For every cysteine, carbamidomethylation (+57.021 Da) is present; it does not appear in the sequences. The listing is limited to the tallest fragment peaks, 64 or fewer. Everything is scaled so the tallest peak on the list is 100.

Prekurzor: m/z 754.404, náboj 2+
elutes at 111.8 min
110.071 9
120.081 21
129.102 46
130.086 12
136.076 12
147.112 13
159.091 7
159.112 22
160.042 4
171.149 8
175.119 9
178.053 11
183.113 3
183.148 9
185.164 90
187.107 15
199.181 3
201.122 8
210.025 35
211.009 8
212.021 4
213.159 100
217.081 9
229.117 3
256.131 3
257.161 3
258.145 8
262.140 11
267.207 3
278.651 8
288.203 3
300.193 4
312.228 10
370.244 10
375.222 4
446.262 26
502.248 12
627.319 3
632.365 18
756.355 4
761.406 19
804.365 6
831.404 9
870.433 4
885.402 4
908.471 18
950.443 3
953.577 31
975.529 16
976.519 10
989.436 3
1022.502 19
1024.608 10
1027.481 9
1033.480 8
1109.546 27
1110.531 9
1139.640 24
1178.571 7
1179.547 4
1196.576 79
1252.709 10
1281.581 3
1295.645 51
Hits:
1. VLVSSNFESVALDK, high, 99%
PTMs: none; Molecular formula: C67H110N16O23; Theoretical neutral mass: 1506.7930 Da; Share of listed intensity explained: 64%; Bonds covered: 10 of 13; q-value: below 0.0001; Measured neutral mass: 1506.793 Da; Stretches of unproven order: V1-L2, S5-N6, S9-V10
Peak labels:
- imm F, 120.08
- y1-H2O, 129.10
- y1-NH3, 130.09
- y1, 147.11
- int. VS-CO, 159.11
- a2, 185.16
- int. VS, 187.11
- int. LD-CO, 201.12
- b2, 213.16
- int. ES, 217.08
- int. LD, 229.12
- int. SVA, 258.15
- y2, 262.14
- int. LVS, 300.19
- b3, 312.23
- y3, 375.22
- y4, 446.26
- y6, 632.37
- y7, 761.41
- y8, 908.47
- y10, 1109.55
- y11-H2O, 1178.57
- y11-NH3, 1179.55
- y11, 1196.58
- y12, 1295.65
Probably co-isolated: AGKIDAPLVLDQLR (2+, m/z 754.94): y1 175.12, b3 257.16, y2 288.20, b4 370.24, y8 953.58, y9 1024.61, y10 1139.64

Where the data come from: The sample under study is from Drosophila melanogaster. Experimental condition: material: whole larvae lysate; extract: anti-Myc immunoprecipitation. The digesting enzyme was trypsin. The spectra were recorded on Q Exactive.